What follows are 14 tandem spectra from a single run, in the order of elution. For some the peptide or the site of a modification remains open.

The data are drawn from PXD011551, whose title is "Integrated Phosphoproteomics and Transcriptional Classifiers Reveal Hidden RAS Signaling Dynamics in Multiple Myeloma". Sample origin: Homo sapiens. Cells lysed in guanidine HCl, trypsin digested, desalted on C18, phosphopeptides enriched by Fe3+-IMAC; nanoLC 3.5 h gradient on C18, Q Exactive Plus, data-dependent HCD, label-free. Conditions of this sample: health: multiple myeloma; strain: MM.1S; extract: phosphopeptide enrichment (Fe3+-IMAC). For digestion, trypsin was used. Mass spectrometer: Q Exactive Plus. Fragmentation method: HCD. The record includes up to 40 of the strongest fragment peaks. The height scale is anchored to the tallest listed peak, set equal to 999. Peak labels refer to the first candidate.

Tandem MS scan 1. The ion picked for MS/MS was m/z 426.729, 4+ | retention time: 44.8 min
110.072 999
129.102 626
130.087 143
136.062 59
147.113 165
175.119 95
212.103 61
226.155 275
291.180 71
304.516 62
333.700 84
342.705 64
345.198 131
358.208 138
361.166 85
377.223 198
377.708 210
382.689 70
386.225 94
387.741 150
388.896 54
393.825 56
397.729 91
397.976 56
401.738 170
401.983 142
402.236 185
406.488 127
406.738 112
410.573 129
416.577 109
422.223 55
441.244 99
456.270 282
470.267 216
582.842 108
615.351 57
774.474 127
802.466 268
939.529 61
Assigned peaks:
H immonium	110.07
y1-H2O	129.10
y1-NH3	130.09
y1	147.11
internal-PN	212.10
internal-PK	226.16
y6-H3PO4++	333.70
b6++	345.20
y3	358.21
y6++	382.69
b10+++	388.90
b7++	401.74
precursor-H3PO4++++	401.98
precursor-H3PO4++++ isotope	402.24
precursor-NH3++++	422.22
y4-H3PO4	441.24
b8++	470.27
b10++	582.84
a7	774.47
b7	802.47
b8	939.53
Peptide: HLRQPGIHPKT[Phospho]PNK selected as M+1
Confidence: 85%
Matched intensity: 66%

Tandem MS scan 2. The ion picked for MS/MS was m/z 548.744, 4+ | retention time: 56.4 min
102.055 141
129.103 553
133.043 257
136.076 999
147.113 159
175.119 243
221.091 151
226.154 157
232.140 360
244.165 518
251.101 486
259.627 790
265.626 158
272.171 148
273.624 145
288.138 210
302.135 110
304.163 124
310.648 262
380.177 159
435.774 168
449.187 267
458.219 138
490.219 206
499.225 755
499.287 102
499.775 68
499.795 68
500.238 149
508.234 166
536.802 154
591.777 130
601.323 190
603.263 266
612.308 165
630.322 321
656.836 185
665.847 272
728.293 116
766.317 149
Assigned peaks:
E immonium	102.06
y1-H2O	129.10
C(cam) immonium	133.04
y1	147.11
y2-H2O	226.15
y2	244.17
b6-H3PO4++	273.62
b7-H3PO4++	302.14
y8++	435.77
b5-H3PO4	449.19
y10++	536.80
y11++	601.32
b7-H3PO4	603.26
y12-H2O++	656.84
y12++	665.85
Peptide: NHAGS[Phospho]PGC[Carbamidomethyl]EESDAGKEKLPK selected as M+1
Confidence: 90%
Matched intensity: 35%

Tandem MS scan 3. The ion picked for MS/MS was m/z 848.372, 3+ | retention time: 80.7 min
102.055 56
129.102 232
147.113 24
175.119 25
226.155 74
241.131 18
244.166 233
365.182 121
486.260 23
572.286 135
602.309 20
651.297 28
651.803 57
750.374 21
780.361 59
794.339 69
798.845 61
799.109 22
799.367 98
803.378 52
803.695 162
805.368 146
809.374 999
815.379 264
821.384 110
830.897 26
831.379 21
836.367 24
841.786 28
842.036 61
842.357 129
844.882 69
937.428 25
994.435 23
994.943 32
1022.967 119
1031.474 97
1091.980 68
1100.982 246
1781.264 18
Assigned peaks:
E immonium	102.06
y1-H2O	129.10
y1	147.11
y2-H2O	226.16
b2-NH3	241.13
y2	244.17
b8++	486.26
b10++	572.29
b14++	780.36
precursor-H3PO4+++	815.38
b15-NH3++	836.37
precursor-H2O+++	842.04
precursor-NH3+++	842.36
b15++	844.88
b17++	937.43
b18++	994.44
b18++ isotope	994.94
b19++	1022.97
b21-H3PO4++	1100.98
Peptide: TRWLNSGRGDEASEEGQNGSS[Phospho]PK selected as M+1
Confidence: 85%
Also possible: TRWLNSGRGDEASEEGQNGS[Phospho]SPK selected as M+1 (confidence 5%)
Matched intensity: 45%

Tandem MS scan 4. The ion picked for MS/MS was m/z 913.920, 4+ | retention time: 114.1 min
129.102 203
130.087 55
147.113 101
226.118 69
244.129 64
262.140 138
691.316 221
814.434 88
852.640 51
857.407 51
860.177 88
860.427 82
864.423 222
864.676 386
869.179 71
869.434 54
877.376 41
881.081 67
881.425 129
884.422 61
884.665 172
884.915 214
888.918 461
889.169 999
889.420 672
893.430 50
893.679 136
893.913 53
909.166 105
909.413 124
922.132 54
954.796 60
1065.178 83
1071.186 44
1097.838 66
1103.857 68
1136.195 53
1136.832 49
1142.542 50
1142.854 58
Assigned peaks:
y1-H2O	129.10
y1-NH3	130.09
y1	147.11
y2-H2O	244.13
y2	262.14
b6-H3PO4	691.32
y7	814.43
y15++	881.43
precursor-H3PO4++++	888.92
precursor-H3PO4++++ isotope	889.17
precursor-H3PO4++++ 2nd isotope	889.42
precursor-NH3++++	909.17
precursor-NH3++++ isotope	909.41
y25+++	954.80
Peptide: TSNRYS[Phospho]PESQAQSVHHQRPGSRVS[Phospho]PENLVDK selected as M+2
Confidence: 30%
Also possible: TS[Phospho]NRYSPESQAQSVHHQRPGSRVS[Phospho]PENLVDK selected as M+2 (confidence 5%); TSNRYS[Phospho]PESQAQSVHHQRPGS[Phospho]RVSPENLVDK selected as M+2 (confidence 5%)

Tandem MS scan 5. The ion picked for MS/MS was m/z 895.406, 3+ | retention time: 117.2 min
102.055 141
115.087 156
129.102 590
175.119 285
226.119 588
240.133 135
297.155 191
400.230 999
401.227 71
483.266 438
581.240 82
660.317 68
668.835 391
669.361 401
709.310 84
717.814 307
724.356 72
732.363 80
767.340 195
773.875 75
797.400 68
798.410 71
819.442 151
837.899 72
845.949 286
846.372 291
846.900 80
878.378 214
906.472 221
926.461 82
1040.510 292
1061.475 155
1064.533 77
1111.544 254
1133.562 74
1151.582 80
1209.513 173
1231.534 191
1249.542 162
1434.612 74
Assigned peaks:
E immonium	102.06
y1	175.12
internal-PQ	226.12
internal-PQA	297.16
y3	400.23
y4-H3PO4	483.27
y4	581.24
y12-H3PO4++	668.84
y6-H3PO4	669.36
y12-NH3++	709.31
y12++	717.81
b15-H3PO4++	724.36
y6	767.34
y7-NH3	878.38
y8-H3PO4	926.46
y9-H3PO4	1040.51
b10	1061.48
b11-H3PO4	1064.53
y10-H3PO4	1111.54
b12-H3PO4	1151.58
y10	1209.51
b12-H2O	1231.53
b12	1249.54
y12	1434.61
Peptide: SGT[Phospho]PPRQGSITSPQANEQSVT[Phospho]PQR selected as M+1
Confidence: 70%
Also possible: S[Phospho]GTPPRQGSITSPQANEQSVT[Phospho]PQR selected as M+1 (confidence 15%); SGTPPRQGS[Phospho]ITSPQANEQSVT[Phospho]PQR selected as M+1 (confidence 5%)

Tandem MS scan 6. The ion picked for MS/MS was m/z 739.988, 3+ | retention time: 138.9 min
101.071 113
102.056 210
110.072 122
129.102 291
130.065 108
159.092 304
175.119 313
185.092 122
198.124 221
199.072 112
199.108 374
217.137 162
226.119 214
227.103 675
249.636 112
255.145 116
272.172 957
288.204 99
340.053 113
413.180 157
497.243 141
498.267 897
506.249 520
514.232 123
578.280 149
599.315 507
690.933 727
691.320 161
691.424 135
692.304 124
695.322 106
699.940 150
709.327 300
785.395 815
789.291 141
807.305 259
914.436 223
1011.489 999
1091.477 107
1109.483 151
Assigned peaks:
Q immonium	101.07
E immonium	102.06
W immonium	159.09
y1	175.12
internal-SP	185.09
internal-QP-CO	198.12
internal-TP	199.11
internal-QP	226.12
internal-EP	227.10
y4++	249.64
y2-NH3	255.15
y2	272.17
internal-PEW	413.18
y8-H2O++	497.24
y4	498.27
y8++	506.25
internal-PEWT	514.23
y5	599.32
b7-H2O	709.33
y6	785.40
y7	914.44
y8	1011.49
b11-H3PO4	1109.48
Peptide: N[Deamidated]GSPNKQPS[Phospho]SEPEWTPEPR
Confidence: 80%
Also possible: NGSPN[Deamidated]KQPS[Phospho]SEPEWTPEPR (confidence 5%)

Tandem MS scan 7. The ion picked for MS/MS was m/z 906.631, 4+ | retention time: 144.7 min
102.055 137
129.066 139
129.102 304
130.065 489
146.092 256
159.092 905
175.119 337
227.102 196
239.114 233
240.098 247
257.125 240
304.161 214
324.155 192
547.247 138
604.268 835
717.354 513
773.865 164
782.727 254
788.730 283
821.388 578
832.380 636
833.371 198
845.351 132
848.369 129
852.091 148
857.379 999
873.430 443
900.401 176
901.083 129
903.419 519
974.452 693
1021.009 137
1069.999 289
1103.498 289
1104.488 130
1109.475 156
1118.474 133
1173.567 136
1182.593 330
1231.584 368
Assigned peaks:
a1	102.06
W immonium	159.09
y1	175.12
y2	304.16
y4	547.25
y5	604.27
y6	717.35
y7	832.38
y8	903.42
y9	974.45
y10	1103.50
b21-H3PO4++	1118.47
Peptide: ESHPHGVKRS[Phospho]AS[Phospho]PDDDLGSSNWEAADLGNEER selected as M+1
Confidence: 25%
Also possible: ES[Phospho]HPHGVKRSAS[Phospho]PDDDLGSSNWEAADLGNEER selected as M+1 (confidence 25%); ESHPHGVKRSAS[Phospho]PDDDLGS[Phospho]SNWEAADLGNEER selected as M+1 (confidence 15%); ESHPHGVKRSAS[Phospho]PDDDLGSS[Phospho]NWEAADLGNEER selected as M+1 (confidence 10%)

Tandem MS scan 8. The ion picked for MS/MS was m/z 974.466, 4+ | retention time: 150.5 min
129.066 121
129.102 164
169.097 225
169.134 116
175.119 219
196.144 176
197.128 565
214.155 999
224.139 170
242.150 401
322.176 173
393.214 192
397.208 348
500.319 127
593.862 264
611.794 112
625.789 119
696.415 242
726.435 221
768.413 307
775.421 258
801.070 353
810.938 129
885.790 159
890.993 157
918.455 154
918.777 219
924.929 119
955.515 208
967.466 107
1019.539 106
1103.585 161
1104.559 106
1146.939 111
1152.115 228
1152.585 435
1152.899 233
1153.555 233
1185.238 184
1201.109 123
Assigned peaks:
internal-PA	169.10
internal-PV-CO	169.13
y1	175.12
internal-PV	197.13
a2	214.16
b2-H2O	224.14
b2	242.15
b3-NH3	322.18
b4-NH3	393.21
internal-PALD	397.21
y10++	593.86
y6	696.42
y13-H3PO4++	726.44
y13++	775.42
y21+++	801.07
y14++	810.94
y16-H3PO4++	890.99
y17-H3PO4++	955.52
y18-H3PO4++	1019.54
y20-H3PO4++	1103.59
y21-H3PO4++	1152.12
y20++	1152.59
y21++	1201.11
Peptide: QLPALDGSLM[Oxidation]GPES[Phospho]PPAQEEEAPVS[Phospho]PHKKPAPQKR selected as M+2
Confidence: 65%
Also possible: QLPALDGS[Phospho]LM[Oxidation]GPESPPAQEEEAPVS[Phospho]PHKKPAPQKR selected as M+2 (confidence 25%)

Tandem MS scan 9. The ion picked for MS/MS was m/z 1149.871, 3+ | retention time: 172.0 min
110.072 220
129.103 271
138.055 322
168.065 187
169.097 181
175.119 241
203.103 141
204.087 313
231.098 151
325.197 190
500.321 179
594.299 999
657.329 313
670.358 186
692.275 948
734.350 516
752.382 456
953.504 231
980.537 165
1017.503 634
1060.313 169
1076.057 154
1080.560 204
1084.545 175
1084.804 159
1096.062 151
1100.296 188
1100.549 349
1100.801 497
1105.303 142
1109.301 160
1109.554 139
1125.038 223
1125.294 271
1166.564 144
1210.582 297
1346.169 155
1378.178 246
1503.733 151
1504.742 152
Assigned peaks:
y1-H2O	129.10
b3-H3PO4	325.20
b6-H3PO4	594.30
b6	692.28
y7	734.35
y10-CH4SO	953.50
y10	1017.50
b23-H3PO4++	1166.56
y27-CH4SO++	1346.17
y27++	1378.18
y30-H2O++	1503.73
Peptide: RVS[Phospho]GPDPKPGSNC[Carbamidomethyl]SPAQSVLSEVPSVPTNGM[Oxidation]AK selected as M+1
Confidence: 50%
Also possible: RVS[Phospho]GPDPKPGSN[Deamidated]C[Carbamidomethyl]SPAQSVLSEVPSVPTNGM[Oxidation]AK (confidence 10%)

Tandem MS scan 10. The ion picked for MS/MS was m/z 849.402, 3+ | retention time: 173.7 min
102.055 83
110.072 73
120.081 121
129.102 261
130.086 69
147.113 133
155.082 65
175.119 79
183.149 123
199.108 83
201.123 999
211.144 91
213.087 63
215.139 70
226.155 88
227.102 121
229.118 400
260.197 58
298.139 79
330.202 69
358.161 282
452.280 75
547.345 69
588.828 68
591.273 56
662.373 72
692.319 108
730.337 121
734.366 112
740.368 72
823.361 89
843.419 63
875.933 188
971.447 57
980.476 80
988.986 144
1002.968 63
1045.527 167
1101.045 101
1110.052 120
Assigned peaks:
E immonium	102.06
y1-H2O	129.10
y1-NH3	130.09
y1	147.11
a2	201.12
b2	229.12
y2	260.20
b3	358.16
y8++	452.28
y5	547.35
y11++	588.83
y6	662.37
y18-H3PO4++	988.99
y19-H3PO4++	1045.53
y20-H3PO4++	1110.05
Peptide: DIEIS[Phospho]TEEEKDTGDLKDSSLLK selected as M+1
Confidence: 55%
Also possible: DIEIST[Phospho]EEEKDTGDLKDSSLLK selected as M+1 (confidence 30%); DIEISTEEEKDT[Phospho]GDLKDSSLLK selected as M+1 (confidence 10%)

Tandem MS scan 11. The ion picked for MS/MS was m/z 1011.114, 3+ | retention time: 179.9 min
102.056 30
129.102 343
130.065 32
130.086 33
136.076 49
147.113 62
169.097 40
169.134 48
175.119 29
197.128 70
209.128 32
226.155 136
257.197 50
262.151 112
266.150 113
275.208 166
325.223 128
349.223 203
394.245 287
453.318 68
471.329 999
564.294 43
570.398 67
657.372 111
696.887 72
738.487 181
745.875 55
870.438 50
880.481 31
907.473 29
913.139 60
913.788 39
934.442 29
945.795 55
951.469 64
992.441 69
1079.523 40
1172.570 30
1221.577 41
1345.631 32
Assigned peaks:
y1-H2O	129.10
y1-NH3	130.09
y1	147.11
internal-PA	169.10
internal-PV-CO	169.13
internal-PV	197.13
b2-NH3	209.13
b2	226.16
y2-H2O	257.20
internal-PPA	266.15
y2	275.21
internal-PVK	325.22
b4	394.25
y4-H2O	453.32
y4	471.33
y5	570.40
b7-H3PO4	657.37
y13-H3PO4++	696.89
y7	738.49
y13++	745.88
b9-NH3	934.44
b9	951.47
b10	1079.52
Peptide: KPPAPPS[Phospho]PVQS[Phospho]QS[Phospho]PSTNWS[Phospho]PAVPVKK
Confidence: 70%
Also possible: KPPAPPS[Phospho]PVQS[Phospho]QS[Phospho]PS[Phospho]TNWSPAVPVKK (confidence 10%); KPPAPPS[Phospho]PVQS[Phospho]QS[Phospho]PST[Phospho]NWSPAVPVKK (confidence 5%)

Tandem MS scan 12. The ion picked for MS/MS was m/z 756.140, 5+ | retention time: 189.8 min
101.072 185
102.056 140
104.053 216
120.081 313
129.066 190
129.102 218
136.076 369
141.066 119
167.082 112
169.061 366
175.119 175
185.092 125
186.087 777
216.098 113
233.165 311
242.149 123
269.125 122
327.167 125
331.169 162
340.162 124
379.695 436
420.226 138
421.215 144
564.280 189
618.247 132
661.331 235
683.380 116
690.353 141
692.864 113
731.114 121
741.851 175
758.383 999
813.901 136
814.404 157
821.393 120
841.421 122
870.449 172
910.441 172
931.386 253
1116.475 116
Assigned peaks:
Q immonium	101.07
E immonium	102.06
M immonium	104.05
internal-GA	129.07
Y immonium	136.08
internal-PS-H2O	167.08
b2-NH3	169.06
y1	175.12
internal-PS	185.09
b2	186.09
internal-SQ	216.10
internal-AVA	242.15
internal-PGN	269.13
internal-PSAA	327.17
y5++	331.17
b4	340.16
y6++	379.70
y7-H3PO4++	421.22
y4	564.28
y5	661.33
y6	758.38
y7-H3PO4	841.42
b10	931.39
b12	1116.48
Peptide: GQPGNAYDGAGQPSAAYLSMSQGAVANANST[Phospho]PPPYER selected as M+2
Confidence: 90%
Matched intensity: 69%

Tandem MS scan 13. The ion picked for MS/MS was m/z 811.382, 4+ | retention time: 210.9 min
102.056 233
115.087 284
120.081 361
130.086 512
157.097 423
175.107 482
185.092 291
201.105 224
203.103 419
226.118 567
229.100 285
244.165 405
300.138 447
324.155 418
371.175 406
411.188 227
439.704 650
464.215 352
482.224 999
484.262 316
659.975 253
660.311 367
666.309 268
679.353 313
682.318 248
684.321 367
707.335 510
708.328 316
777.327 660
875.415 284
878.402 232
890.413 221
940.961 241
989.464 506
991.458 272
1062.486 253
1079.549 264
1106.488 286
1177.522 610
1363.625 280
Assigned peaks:
E immonium	102.06
y1-NH3	130.09
y3-H3PO4++	157.10
a2	175.11
b2-H2O	185.09
internal-PM-CO	201.11
b2	203.10
internal-PQ	226.12
internal-PM	229.10
y2	244.17
internal-PMA	300.14
internal-PPE	324.16
internal-PMAA	371.18
internal-PPES	411.19
internal-PPESA	482.22
internal-PMAAL	484.26
y19+++	659.98
y19+++ isotope	660.31
b7-H2O	666.31
y7-H3PO4	679.35
y13++	682.32
b7	684.32
y7	777.33
y17++	875.42
y8	890.41
y19++	989.46
y9	991.46
b11-H2O	1062.49
y11-H3PO4	1079.55
y10	1106.49
y11	1177.52
y13	1363.63
Peptide: TTPPESAPQNGPSPMAALMSVADTLGTAHS[Phospho]PK selected as M+1
Confidence: 80%
Also possible: TTPPESAPQNGPSPMAALMSVADTLGT[Phospho]AHSPK selected as M+1 (confidence 5%)

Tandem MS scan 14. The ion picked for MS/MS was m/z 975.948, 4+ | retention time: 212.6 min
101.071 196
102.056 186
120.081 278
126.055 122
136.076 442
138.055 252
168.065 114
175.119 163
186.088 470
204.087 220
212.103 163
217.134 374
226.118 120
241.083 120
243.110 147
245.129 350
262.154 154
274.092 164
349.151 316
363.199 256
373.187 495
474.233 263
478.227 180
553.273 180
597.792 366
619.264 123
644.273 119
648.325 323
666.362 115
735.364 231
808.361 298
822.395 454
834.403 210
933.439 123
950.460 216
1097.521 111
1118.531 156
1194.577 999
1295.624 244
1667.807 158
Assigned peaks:
Q immonium	101.07
F immonium	120.08
Y immonium	136.08
y1	175.12
b2	186.09
internal-PN	212.10
internal-PF-CO	217.13
internal-NQ	243.11
internal-PF	245.13
y2	262.15
b3	349.15
y3	363.20
internal-PFQ	373.19
internal-PFQT	474.23
y4	478.23
internal-PNVNQ	553.27
y11++	597.79
internal-PNVNQI	666.36
y7	735.36
b8-H3PO4	808.36
y8	822.40
y15++	834.40
y9	950.46
y10	1097.52
b11-H3PO4	1118.53
y11	1194.58
y12	1295.62
y15	1667.81
Peptide: GQYYGGS[Phospho]LPNVNQIGSGTMDLPFQTPFQSSGLDTSR selected as M+1
Confidence: 75%
Also possible: GQYYGGSLPNVNQIGS[Phospho]GTMDLPFQTPFQSSGLDTSR selected as M+1 (confidence 10%)